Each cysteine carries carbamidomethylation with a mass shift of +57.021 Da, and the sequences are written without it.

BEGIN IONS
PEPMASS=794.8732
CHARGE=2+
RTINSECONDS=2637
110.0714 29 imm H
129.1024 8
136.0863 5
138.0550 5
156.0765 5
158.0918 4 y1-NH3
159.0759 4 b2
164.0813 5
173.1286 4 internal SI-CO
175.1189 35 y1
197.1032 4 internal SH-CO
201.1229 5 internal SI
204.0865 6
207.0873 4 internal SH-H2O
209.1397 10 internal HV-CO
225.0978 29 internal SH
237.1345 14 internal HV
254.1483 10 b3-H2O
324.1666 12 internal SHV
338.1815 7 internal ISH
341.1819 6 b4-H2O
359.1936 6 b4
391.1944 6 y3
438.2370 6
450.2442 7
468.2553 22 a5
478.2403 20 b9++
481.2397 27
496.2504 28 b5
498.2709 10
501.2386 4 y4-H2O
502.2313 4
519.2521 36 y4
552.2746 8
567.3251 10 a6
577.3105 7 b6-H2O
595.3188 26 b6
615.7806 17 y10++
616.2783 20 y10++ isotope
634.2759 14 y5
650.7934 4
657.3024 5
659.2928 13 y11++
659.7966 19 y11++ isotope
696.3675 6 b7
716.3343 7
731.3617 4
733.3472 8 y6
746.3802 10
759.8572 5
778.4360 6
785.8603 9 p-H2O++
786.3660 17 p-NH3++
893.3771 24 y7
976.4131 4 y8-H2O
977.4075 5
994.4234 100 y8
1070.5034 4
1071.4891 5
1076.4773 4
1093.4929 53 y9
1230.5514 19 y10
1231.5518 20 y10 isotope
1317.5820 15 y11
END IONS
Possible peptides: {"ASISHVTCVDQSER": "secure, 99%"}
Share of listed intensity explained: 82%

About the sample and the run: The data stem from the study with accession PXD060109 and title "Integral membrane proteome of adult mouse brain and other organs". Sample from Mus musculus. Experimental condition: genotype: wild type; material: forebrain; extract: integral membrane fraction (carbonate-extracted); time: adult. Proteins were digested with trypsin.